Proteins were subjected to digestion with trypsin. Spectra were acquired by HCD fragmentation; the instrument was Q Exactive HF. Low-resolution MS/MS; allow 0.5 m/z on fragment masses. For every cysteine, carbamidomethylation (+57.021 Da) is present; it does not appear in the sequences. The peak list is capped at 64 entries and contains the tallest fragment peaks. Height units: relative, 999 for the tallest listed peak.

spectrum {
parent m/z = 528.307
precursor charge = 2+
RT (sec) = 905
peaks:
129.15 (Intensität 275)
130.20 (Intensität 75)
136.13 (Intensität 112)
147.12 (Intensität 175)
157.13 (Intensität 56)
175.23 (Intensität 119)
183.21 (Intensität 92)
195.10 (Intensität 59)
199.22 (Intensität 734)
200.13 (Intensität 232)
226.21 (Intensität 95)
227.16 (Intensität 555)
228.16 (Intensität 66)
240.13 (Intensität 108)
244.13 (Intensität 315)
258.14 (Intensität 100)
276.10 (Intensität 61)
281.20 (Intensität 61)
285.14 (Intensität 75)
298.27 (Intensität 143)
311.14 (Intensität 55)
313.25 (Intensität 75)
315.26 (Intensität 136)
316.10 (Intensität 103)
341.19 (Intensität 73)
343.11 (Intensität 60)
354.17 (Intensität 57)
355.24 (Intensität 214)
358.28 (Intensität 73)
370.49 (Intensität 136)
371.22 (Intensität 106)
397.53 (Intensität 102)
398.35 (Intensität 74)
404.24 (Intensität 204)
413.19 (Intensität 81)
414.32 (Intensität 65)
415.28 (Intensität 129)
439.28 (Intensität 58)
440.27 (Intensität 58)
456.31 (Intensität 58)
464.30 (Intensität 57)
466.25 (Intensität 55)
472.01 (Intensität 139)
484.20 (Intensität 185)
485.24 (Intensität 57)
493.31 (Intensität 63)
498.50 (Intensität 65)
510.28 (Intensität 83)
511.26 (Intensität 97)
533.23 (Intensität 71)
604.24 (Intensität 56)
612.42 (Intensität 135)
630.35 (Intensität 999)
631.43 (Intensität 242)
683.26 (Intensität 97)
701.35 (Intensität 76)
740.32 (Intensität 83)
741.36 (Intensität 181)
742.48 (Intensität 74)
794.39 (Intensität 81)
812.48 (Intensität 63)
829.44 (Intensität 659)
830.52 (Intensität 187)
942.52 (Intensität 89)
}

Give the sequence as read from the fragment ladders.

Neutral mass 1054.599 Da (precursor m/z 528.307, 2+).

y-ion series, C-terminus onward, starting at 19.018 (water plus a proton):
y1 147.12: +128.10 = K/Q
y2 276.10: +128.98 = E
y3 404.24: +128.14 = K/Q
y4 533.23: +128.99 = E
y5 630.35: +97.12 = P
y7 829.44: +199.09 = maybe A + K/Q; order not shown
y8 942.52: +113.08 = L/I
Subtracting the last y ion from MH+: 113.09 = L/I

b-ion ladder, read starting at the N-terminus, from a single proton (1.007):
b2 227.16: +226.15 = maybe E + P, or L/I + L/I; order not shown
b3 298.27: +71.11 = A

Joining the ladders at b 298.27 and y 630.35: 127.99 = K/Q

LLAQPEKEK is the matched peptide, and its calculated mass is 1054.602 Da. The mass differences alone cannot distinguish L from I or K from Q.

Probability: 99%
Matched peaks: 129.15 (y1-18), 147.12 (y1), 199.22 (a2), 227.16 (b2), 258.14 (y2-18 or y4-18^2+), 276.10 (y2), 281.20 (b3-17), 298.27 (b3), 404.24 (y3), 415.28 (y7^2+), 472.01 (y8^2+), 533.23 (y4), 630.35 (y5), 631.43 (y5 13C), 741.36 (y6-17), 742.48 (y6-17 13C), 812.48 (y7-17), 829.44 (y7), 830.52 (y7 13C), 942.52 (y8)